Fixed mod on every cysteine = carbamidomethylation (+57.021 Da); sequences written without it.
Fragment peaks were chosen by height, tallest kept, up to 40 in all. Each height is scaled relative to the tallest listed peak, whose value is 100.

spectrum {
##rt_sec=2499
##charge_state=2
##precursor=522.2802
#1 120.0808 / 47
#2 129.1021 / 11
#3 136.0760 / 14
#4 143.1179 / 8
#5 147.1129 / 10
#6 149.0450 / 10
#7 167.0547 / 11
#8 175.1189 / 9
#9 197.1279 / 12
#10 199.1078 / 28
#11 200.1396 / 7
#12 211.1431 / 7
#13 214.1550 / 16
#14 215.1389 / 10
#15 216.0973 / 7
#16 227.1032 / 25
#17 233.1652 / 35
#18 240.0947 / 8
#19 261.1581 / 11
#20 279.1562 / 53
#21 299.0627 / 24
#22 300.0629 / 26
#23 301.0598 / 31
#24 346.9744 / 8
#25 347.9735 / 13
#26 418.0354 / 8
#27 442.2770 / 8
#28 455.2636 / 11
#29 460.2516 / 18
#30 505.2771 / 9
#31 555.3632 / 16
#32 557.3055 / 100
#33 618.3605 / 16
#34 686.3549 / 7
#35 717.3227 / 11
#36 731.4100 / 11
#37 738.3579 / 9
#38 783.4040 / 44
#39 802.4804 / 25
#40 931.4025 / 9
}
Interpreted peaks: 557.3055 [y5] | 279.1562 [y5(2+)] | 120.0808 [immonium F] | 783.4040 [y7] | 233.1652 [a2] | 199.1078 [internal PE-CO] | 227.1032 [internal PE] | 460.2516 [y4] | 261.1581 [b2] | 175.1189 [y1] | 686.3549 [y6] | 211.1431 [internal LP]
Call: FLPEPPSTR [almost certain]
Share of listed intensity explained: 52%
Bonds covered: 5 of 8
Source protein: Nuclear autoantigen Sp-100 (SP100, P23497)
Taxon: Homo sapiens
Residues the ladder does not order: F1-L2, P6-T8

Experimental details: Taxon: Homo sapiens. Sample conditions: strain: OSU-CLL; material: cells; treatment: alkyne-tagged analog 19; time: 2 h; extract: click-chemistry biotin azide streptavidin pull-down, tryptic digest. The protease used was trypsin. Acquisition: HCD on Orbitrap Fusion Lumos.